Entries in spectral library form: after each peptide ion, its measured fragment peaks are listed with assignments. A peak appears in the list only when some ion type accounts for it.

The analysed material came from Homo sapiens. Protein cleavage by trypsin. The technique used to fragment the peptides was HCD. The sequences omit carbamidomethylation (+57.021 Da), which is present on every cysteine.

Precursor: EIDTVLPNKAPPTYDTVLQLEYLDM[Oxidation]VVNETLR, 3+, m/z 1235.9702
(136.076 21) [imm. Y]
(175.119 46) [y1]
(215.139 21) [a2]
(225.124 16) [b2-H2O]
(242.151 37) [int(LQ)]
(243.134 20) [b2]
(288.204 26) [y2]
(298.140 27) [int(DTV-H2O)]
(314.208 17) [int(TVL)]
(316.151 18) [int(DTV)]
(340.199 56) [int(PNK)]
(389.252 46) [y3]
(411.234 22) [int(PNKA)]
(429.234 21) [int(IDTV)]
(441.199 55) [b4-H2O]
(453.282 16) [int(LPNK)]
(459.206 37) [b4]
(518.293 22) [y4]
(530.284 19) [a5]
(540.267 76) [b5-H2O]
(558.277 64) [b5]
(574.252 42) [int(PPTYD)]
(632.337 100) [y5]
(653.353 21) [b6-H2O]
(671.362 41) [b6]
(731.405 55) [y6]
(830.476 27) [y7]
(869.442 25) [b16-H2O++]
(913.511 28) [y8-CH4SO]
(977.512 22) [y8]
(1028.536 42) [y9-CH4SO]
(1029.538 43) [y9-CH4SO 13C]
(1081.590 51) [b10]
(1092.535 46) [y9]
(1141.621 21) [y10-CH4SO]
(1205.615 29) [y10]
(1298.688 37) [b23-H2O++]
(1304.682 44) [y11-CH4SO]
(1305.693 54) [y11-CH4SO 13C]
(1368.674 33) [y11]
(1369.687 45) [y11 13C]
(1433.729 41) [y12-CH4SO]
(1497.722 35) [y12]
(1498.730 45) [y12 13C]
(1546.818 21) [y13-CH4SO]
(1547.816 30) [y13-CH4SO 13C]
(1610.813 32) [y13]
(1674.868 19) [y29++]
(1788.954 25) [y31++]
Confidence: 99%

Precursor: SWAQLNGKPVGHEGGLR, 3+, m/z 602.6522
(101.071 5) [imm. Q]
(110.072 19) [imm. H]
(115.050 14) [int(GG)]
(159.092 19) [imm. W]
(169.134 4) [int(PV-CO)]
(175.119 7) [y1]
(186.124 12) [int(GK)]
(197.128 4) [int(PV)]
(200.103 20) [int(AQ)]
(246.123 56) [a2]
(274.118 46) [b2]
(300.167 4) [int(NGK)]
(313.186 4) [int(AQL)]
(345.155 8) [b3]
(402.246 15) [y4]
(461.248 17) [y9++]
(531.288 10) [y5]
(553.808 5) [y11++]
(610.828 8) [y12++]
(667.370 12) [y13++]
(668.345 5) [y6]
(722.394 5) [y14-H2O++]
(722.890 10) [y14-NH3++]
(725.369 18) [y7]
(731.399 4) [y14++]
(731.902 4) [y14++ 13C]
(758.407 5) [y15-NH3++]
(766.918 17) [y15++]
(824.437 6) [y8]
(904.469 4) [y9-NH3]
(921.490 100) [y9]
(1106.606 6) [y11]
(1220.648 6) [y12]
Confidence: 99%

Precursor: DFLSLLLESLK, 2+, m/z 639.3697
(102.056 5) [imm. E]
(120.081 37) [imm. F]
(129.102 30) [y1-H2O]
(130.086 7) [y1-NH3]
(147.113 14) [y1]
(173.128 8) [int(LS-CO)]
(199.181 7) [int(LL-CO)]
(201.123 13) [int(LS)]
(215.139 6) [int(LE-CO)]
(227.175 9) [int(LL)]
(233.166 5) [int(FL-CO)]
(235.108 100) [a2]
(243.134 2) [int(LE)]
(260.198 6) [y2]
(261.159 4) [int(FL)]
(263.103 61) [b2]
(296.196 7) [int(LSL-H2O)]
(314.206 8) [int(LSL)]
(347.229 16) [y3]
(376.186 10) [b3]
(427.293 5) [int(LSLL)]
(443.252 2) [int(LLES)]
(445.204 11) [b4-H2O]
(458.262 4) [y4-H2O]
(463.218 5) [b4]
(476.270 16) [y4]
(589.356 20) [y5]
(702.439 26) [y6]
(815.523 15) [y7]
(885.536 4) [y8-NH3]
(902.555 51) [y8]
(1015.636 20) [y9]
Confidence: 99%

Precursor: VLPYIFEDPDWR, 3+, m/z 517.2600
(102.056 11) [imm. E]
(120.081 59) [imm. F]
(136.076 8) [imm. Y]
(158.093 3) [y1-NH3]
(159.092 3) [imm. W]
(175.119 18) [y1]
(185.093 4) [int(DP-CO)]
(185.165 36) [a2]
(213.087 5) [int(DP)]
(213.160 13) [b2]
(227.067 5) [int(ED-H2O)]
(233.129 43) [int(PY-CO)]
(245.077 2) [int(ED)]
(249.124 5) [int(FE-CO)]
(249.160 4) [int(YI-CO)]
(261.124 59) [int(PY)]
(277.119 7) [int(FE)]
(277.155 2) [int(YI)]
(287.143 30) [y4++]
(310.213 4) [b3]
(344.173 4) [y2-NH3]
(361.199 100) [y2]
(374.208 32) [int(LPY)]
(392.146 6) [int(FED)]
(445.282 4) [a4]
(473.277 9) [b4]
(476.226 16) [y3]
(521.277 7) [int(PYIF)]
(556.251 4) [y4-NH3]
(558.366 3) [a5]
(573.279 69) [y4]
(586.361 5) [b5]
(650.320 3) [int(PYIFE)]
(688.307 13) [y5]
(765.347 4) [int(PYIFED)]
(817.349 9) [y6]
(964.419 13) [y7]
(1077.502 9) [y8]
(1240.571 3) [y9]
Confidence: 99%